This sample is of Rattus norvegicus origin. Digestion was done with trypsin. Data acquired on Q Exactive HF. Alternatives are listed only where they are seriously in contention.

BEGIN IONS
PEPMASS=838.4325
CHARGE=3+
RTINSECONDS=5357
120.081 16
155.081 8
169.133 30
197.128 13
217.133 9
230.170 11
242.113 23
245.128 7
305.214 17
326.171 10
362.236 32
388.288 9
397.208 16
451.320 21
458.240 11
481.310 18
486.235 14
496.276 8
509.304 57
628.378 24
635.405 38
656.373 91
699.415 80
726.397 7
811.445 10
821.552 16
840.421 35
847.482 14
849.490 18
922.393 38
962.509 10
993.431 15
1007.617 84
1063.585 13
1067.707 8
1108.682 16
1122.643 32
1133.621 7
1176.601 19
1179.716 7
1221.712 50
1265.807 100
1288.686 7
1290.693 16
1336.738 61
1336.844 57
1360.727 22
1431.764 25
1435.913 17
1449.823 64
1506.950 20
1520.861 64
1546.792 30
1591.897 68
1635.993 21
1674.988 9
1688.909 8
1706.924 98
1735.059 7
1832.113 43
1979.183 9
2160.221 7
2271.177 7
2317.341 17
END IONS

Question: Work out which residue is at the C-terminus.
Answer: The residue is lysine (K).

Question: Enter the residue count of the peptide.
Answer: Residues: 17.

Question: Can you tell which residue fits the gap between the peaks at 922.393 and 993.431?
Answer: The gap is 71.038, which matches alanine (A), residue mass 71.037.

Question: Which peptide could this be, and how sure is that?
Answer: (tmtpro)-GFFC(triox)DAALDVDGETLRK(tmtpro)
Reliability: 90%

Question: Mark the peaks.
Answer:
mz,ion
120.08,imm F
305.21,whole tag
362.24,b1
451.32,y1
481.31,a2
509.30,b2
628.38,a3
656.37,b3
821.55,y4
922.39,b5
993.43,b6
1007.62,y6
1122.64,y7
1221.71,y8
1336.74,y9
1449.82,y10
1520.86,y11
1591.90,y12
1688.91,y13-H2O
1706.92,y13

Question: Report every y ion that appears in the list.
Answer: y1, y4, y6, y7, y8, y9, y10, y11, y12 and y13.

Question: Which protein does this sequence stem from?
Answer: Intercellular adhesion molecule 5 (Icam5, D4A435), residues 380 to 396.

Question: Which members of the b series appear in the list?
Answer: b1, b2, b3, b5 and b6.